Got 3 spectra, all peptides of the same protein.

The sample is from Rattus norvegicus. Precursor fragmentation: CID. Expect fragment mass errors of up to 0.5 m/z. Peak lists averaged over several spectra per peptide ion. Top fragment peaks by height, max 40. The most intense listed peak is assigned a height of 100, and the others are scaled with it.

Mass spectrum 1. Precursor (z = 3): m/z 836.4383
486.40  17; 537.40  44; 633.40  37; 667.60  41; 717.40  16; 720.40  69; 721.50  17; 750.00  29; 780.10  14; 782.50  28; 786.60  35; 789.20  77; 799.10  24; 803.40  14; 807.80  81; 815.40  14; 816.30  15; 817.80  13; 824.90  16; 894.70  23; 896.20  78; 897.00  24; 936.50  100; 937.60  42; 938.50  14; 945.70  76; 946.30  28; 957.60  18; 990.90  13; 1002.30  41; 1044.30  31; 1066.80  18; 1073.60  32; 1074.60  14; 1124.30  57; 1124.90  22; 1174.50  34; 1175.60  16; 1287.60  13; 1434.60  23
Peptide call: LFDELVVDKDLFHCLSFTIPR [very strong]
Assigned peaks: y4 486.40 | y9²⁺ 537.40 | y5 633.40 | y11²⁺ 667.60 | b6 717.40 | y6 720.40 | y6 13C 721.50 | y19³⁺ 750.00 | y13-H2O²⁺ 780.10 | b13²⁺ 786.60 | y13²⁺ 789.20 | y20³⁺ 799.10 | y7-H2O 815.40 | b7 816.30 | b15²⁺ 894.70 | y15²⁺ 896.20 | y8 936.50 | y8 13C 937.60 | y16²⁺ 945.70 | y17²⁺ 1002.30 | y18²⁺ 1066.80 | y9 1073.60 | y9 13C 1074.60 | y19²⁺ 1124.30 | b10 1174.50 | b10 13C 1175.60 | b11 1287.60

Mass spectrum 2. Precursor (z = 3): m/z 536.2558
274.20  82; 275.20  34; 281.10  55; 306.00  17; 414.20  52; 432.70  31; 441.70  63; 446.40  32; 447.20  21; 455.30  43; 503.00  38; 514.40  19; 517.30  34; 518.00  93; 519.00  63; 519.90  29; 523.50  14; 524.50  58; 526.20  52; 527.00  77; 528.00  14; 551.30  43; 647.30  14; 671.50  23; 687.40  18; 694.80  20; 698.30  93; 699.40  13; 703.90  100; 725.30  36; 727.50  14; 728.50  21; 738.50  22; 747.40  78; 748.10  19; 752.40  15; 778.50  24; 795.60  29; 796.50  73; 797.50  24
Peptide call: ISLCHGNPSFSSETK [very strong]
Assigned peaks: y8²⁺ 441.70 | b9²⁺ 455.30 | y5 551.30 | y12²⁺ 647.30 | b13-H2O²⁺ 671.50 | y13-H2O²⁺ 694.80 | y6 698.30 | y6 13C 699.40 | y13²⁺ 703.90 | b7 725.30 | y14-H2O²⁺ 738.50 | y14²⁺ 747.40

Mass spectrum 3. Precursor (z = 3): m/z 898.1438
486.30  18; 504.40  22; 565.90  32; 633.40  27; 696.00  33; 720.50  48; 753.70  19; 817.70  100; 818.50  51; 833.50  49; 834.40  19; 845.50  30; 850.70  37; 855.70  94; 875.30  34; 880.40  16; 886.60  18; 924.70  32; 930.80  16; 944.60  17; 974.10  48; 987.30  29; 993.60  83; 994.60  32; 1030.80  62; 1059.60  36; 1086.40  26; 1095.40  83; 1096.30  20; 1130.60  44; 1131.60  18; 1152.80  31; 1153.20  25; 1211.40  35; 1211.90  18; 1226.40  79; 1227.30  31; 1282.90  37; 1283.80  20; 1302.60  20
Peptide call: KLFDELVVDKDLFHC(+57.02)LSFTIPR [very strong]
Assigned peaks: y4 486.30 | b4 504.40 | y9²⁺ 565.90 | y5 633.40 | y11²⁺ 696.00 | y6 720.50 | y12²⁺ 753.70 | y13²⁺ 817.70 | y7 833.50 | y7 13C 834.40 | b7 845.50 | b14²⁺ 850.70 | y21³⁺ 855.70 | y14²⁺ 875.30 | y15²⁺ 924.70 | b15²⁺ 930.80 | b8 944.60 | y16²⁺ 974.10 | b16²⁺ 987.30 | y8 993.60 | y8 13C 994.60 | y17²⁺ or b17²⁺ 1030.80 | b9 1059.60 | y18²⁺ 1095.40 | y9 1130.60 | y9 13C 1131.60 | y19²⁺ 1152.80 | b20²⁺ 1211.40 | y20²⁺ 1226.40 | y21²⁺ 1282.90 | b11 1302.60

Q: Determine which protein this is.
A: Murinoglobulin-1 (Mug1, Q03626).

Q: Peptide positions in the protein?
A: KLFDELVVDKDLFHCLSFTIPR (72-93), LFDELVVDKDLFHCLSFTIPR (73-93), ISLCHGNPSFSSETK (266-280).

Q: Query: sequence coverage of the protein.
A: Of 1487 residues, they cover 37 (2%).